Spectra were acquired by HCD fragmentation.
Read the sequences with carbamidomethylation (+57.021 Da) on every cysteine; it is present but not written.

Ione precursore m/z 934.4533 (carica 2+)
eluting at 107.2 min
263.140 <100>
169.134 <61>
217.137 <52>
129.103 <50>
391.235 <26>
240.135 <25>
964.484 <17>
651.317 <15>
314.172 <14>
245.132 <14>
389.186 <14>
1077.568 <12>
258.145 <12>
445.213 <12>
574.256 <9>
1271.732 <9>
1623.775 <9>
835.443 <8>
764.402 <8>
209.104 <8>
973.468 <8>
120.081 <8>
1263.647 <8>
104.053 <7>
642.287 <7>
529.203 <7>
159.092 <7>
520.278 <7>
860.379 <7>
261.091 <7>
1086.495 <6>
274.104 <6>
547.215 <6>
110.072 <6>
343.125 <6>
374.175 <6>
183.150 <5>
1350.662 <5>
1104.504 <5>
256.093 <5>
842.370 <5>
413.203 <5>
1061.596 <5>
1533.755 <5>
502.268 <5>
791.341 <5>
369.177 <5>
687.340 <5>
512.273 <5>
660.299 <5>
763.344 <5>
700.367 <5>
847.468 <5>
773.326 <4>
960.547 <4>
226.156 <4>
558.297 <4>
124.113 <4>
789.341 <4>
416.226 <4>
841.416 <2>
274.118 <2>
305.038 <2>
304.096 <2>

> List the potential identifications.
LMN(+0.98)GTSWIEALMEKPF
Confidence: secure, 99%
Competing matches: none

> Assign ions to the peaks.
- y2, 263.140
- y3, 391.235
- y4, 520.278
- y5, 651.317
- y6, 764.402
- y7, 835.443
- y8, 964.484
- y9, 1077.568
- y10, 1263.647
- y14, 1623.775
- b2, 245.132
- b7, 791.341
- b10, 1104.504
- y4-H2O, 502.268
- b7-H2O, 773.326
- b10-H2O, 1086.495
- a2, 217.137
- a7, 763.344
- internal KP, 226.156
- internal EK-H2O, 240.135
- internal N(+0.98)GT-H2O, 256.093
- internal EK, 258.145
- internal ME, 261.091
- internal N(+0.98)GT, 274.104
- internal SW, 274.118
- internal MN(+0.98)G, 304.096
- internal IEA, 314.172
- internal LME, 374.175
- internal MEK, 389.186
- internal EALM, 445.213
- imm(M), 104.053
- imm(F), 120.081
- imm(W), 159.092

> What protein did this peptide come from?
Vacuolar protein sorting-associated protein 33A (VPS33A, Q96AX1), residues 581 to 596.

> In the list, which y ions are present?
y2, y3, y4, y5, y6, y7, y8, y9, y10 and y14.

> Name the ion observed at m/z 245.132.
What appears at m/z 245.132 is b2, namely the first 2 residues (LM), charge 1+.

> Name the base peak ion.
For m/z 263.140, the assignment is y2: the last 2 residues (PF), charge 1+.